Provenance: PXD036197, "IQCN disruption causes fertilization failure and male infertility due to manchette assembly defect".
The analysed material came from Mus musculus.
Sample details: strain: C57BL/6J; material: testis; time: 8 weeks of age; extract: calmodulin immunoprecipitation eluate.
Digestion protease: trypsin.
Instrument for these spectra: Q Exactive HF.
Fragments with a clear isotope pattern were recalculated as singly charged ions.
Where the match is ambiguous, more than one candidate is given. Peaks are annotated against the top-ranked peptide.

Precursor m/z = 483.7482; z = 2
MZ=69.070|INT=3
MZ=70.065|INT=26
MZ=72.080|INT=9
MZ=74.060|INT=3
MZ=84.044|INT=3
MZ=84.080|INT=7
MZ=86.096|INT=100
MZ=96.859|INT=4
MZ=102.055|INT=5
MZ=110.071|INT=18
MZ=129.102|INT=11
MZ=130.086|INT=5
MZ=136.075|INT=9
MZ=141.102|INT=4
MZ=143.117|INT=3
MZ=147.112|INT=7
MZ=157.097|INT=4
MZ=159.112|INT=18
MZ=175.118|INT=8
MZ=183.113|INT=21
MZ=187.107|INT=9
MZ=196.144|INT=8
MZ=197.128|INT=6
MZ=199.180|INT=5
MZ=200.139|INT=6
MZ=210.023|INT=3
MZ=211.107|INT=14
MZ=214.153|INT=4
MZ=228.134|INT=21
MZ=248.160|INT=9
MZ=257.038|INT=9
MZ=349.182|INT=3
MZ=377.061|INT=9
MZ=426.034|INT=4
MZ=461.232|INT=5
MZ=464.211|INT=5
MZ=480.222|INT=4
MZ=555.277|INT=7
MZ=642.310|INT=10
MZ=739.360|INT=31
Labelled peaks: 86.096 is imm(L/I); 739.360 is y7; 70.065 is imm(P); 228.134 is b2; 211.107 is b2-NH3; 129.102 is y1-H2O; 642.310 is y6; 248.160 is y2; 136.075 is imm(Y); 147.112 is y1; 84.080 is imm(K-NH3); 555.277 is y5; 200.139 is a2; 130.086 is y1-NH3; 74.060 is imm(T)
Peptide call: INPSSGYTK (99%)
Modified residues: none
Error: +0.0 ppm
Share of listed intensity explained: 61%
Peptide ends: one end was not made by the enzyme